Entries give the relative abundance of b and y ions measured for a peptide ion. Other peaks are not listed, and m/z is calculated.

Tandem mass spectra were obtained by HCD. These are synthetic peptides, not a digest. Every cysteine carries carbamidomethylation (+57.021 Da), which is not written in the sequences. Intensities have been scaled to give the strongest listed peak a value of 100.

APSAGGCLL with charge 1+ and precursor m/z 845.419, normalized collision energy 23
	714.324 100 b8+
	601.240 44 b7+
	590.297 22 y6+
	774.381 20 y8+
	677.329 19 y7+
	384.188 11 b5+
	441.209 10 b6+
	519.260 9 y5+
	327.166 6 b4+
	405.217 5 y3+
	169.097 2 b2+
	256.129 2 b3+
	245.186 1 y2+
	462.238 1 y4+

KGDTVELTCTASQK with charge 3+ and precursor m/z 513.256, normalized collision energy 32
	630.309 100 b6+
	694.319 79 y6+
	534.288 69 y5+
	743.393 59 b7+
	795.367 50 y7+
	362.203 35 y3+
	501.267 35 b5+
	433.241 31 y4+
	147.113 17 y1+
	347.663 15 y6++
	844.441 13 b8+
	402.198 12 b4+
	422.724 12 b8++
	398.187 9 y7++
	908.451 9 y8+
	275.171 8 y2+
	301.151 7 b3+
	315.658 5 b6++
	696.327 5 b13++
	372.200 3 b7++
	1004.472 2 b9+
	1037.493 2 y9+
	186.124 1 b2+

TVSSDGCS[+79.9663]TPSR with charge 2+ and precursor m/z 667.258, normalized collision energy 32
	1133.393 100 y10+
	201.123 93 b2+
	359.204 56 y3+
	844.302 34 y7+
	1046.361 24 y9+
	959.329 21 y8+
	460.251 18 y4+
	288.155 15 b3+
	627.250 10 y5+
	567.200 9 y10++
	175.119 7 y1+
	480.168 5 y8++
	523.684 5 y9++
	262.151 4 y2+
	394.144 3 y6++

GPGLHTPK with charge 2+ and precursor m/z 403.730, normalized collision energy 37
	244.166 100 y2+
	155.081 76 b2+
	212.103 52 b3+
	652.378 47 y6+
	147.113 44 y1+
	345.213 39 y3+
	375.219 22 y7++
	462.246 15 b5+
	482.272 10 y4+
	563.294 8 b6+
	595.356 5 y5+
	241.640 3 y4++
	326.692 3 y6++
	231.627 2 b5++
	325.187 2 b4+
	660.346 2 b7+
	749.430 1 y7+

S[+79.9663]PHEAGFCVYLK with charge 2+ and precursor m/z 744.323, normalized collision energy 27
	612.298 100 y10++
	660.824 67 y11++
	1086.529 65 y9+
	957.486 25 y8+
	147.113 14 y1+
	260.197 13 y2+
	886.449 13 y7+
	423.260 12 y3+
	402.117 7 b3+
	531.160 7 b4+
	1065.386 7 b9+
	1228.449 6 b10+
	682.359 5 y5+
	602.197 4 b5+
	1223.588 4 y10+
	522.329 3 y4+
	966.318 3 b8+
	483.662 2 b8++
	533.197 2 b9++
	829.428 2 y6+
	1341.533 2 b11+
	265.058 1 b2+

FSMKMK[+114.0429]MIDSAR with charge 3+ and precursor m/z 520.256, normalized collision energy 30
	706.346 100 y11++
	662.830 61 y10++
	448.215 49 y4+
	561.299 36 y5+
	692.340 35 y6+
	597.310 32 y9++
	333.188 26 y3+
	235.108 18 b2+
	1065.518 16 y8+
	934.477 13 y7+
	533.263 8 y8++
	175.119 5 y1+
	434.214 5 b6++
	467.742 5 y7++
	867.422 4 b6+
	998.462 4 b7+
	625.284 3 b5+
	246.156 2 y2+
	281.153 2 y5++
	1193.613 2 y9+
	346.673 1 y6++
	499.735 1 b7++

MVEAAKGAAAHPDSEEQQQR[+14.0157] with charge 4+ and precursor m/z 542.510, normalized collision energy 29
	646.308 100 y18+++
	679.331 74 y19+++
	565.757 63 y9++
	445.252 62 y3+
	317.193 50 y2+
	733.341 43 b15++
	769.353 40 y14++
	231.116 37 b2+
	797.862 35 b16++
	573.310 30 y4+
	1130.507 28 y9+
	189.135 19 y1+
	603.294 10 y17+++
	1037.520 9 b11+
	634.287 8 y10++
	702.353 8 y5+
	833.401 7 y15++

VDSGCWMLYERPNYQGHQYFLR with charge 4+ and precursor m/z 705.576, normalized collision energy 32
	992.495 100 y15++
	1058.015 88 y16++
	935.953 87 y14++
	215.103 56 b2+
	1151.055 47 y17++
	854.421 28 y13++
	789.900 21 y12++
	705.679 20 y16+++
	175.119 17 y1+
	726.393 17 y5+
	661.999 16 y15+++
	767.706 16 y17+++
	598.335 15 y4+
	920.474 15 y7+
	624.304 10 y14+++
	711.849 8 y11++
	821.049 8 y18+++
	1422.691 8 y11+
	432.230 7 y6++
	302.135 5 b3+
	435.271 5 y3+
	863.452 5 y6+
	1048.532 5 y8+
	460.741 3 y7++
	840.056 3 y19+++
	869.067 3 y20+++
	907.409 3 y21+++
	1231.070 3 y18++
	1259.581 3 y19++
	288.203 2 y2+
	526.936 2 y12+++
	569.950 2 y13+++
	1211.596 2 y9+
	359.156 1 b4+
	519.187 1 b5+
	606.301 1 y9++

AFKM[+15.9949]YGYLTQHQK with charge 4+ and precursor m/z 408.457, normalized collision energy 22
	520.594 100 y12+++
	471.571 87 y11+++
	641.337 25 y5+
	377.714 22 y6++
	459.246 22 y7++
	487.756 21 y8++
	642.806 11 y10++
	147.113 10 y1+
	569.288 10 y9++
	321.172 9 y5++
	219.113 8 b2+
	412.230 8 y3+
	540.289 8 y4+
	754.421 7 y6+
	494.243 5 b4+
	275.171 4 y2+
	247.625 3 b4++
	347.208 2 b3+
	357.668 2 b6++
	714.328 2 b6+
	877.391 2 b7+
	974.505 2 y8+
	306.500 1 y7+++
	428.873 1 y10+++
	439.199 1 b7++
	706.853 1 y11++

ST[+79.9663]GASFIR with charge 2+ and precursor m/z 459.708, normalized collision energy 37
	522.303 100 y4+
	650.362 54 y6+
	593.341 51 y5+
	175.119 32 y1+
	435.271 31 y3+
	288.203 16 y2+
	261.655 2 y4++
	269.053 2 b2+

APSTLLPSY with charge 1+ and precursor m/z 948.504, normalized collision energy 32
	470.261 100 b5+
	366.166 78 y3+
	583.345 51 b6+
	479.250 30 y4+
	357.177 25 b4+
	269.113 15 y2+
	256.129 12 b3+
	169.097 11 b2+
	182.081 4 y1+

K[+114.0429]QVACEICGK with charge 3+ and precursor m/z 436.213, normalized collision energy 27
	766.322 100 y6+
	364.165 83 y3+
	470.272 81 b3+
	606.292 78 y5+
	477.249 77 y4+
	371.204 60 b2+
	541.309 58 b4+
	837.359 40 y7+
	383.665 26 y6++
	204.134 24 y2+
	830.383 19 b6+
	701.340 17 b5+
	147.113 7 y1+
	235.640 7 b3++
	271.158 7 b4++
	936.428 7 y8+
	239.128 5 y4++
	351.174 5 b5++
	419.183 5 y7++
	186.106 3 b2++
	415.695 2 b6++
	468.717 2 y8++
	943.467 1 b7+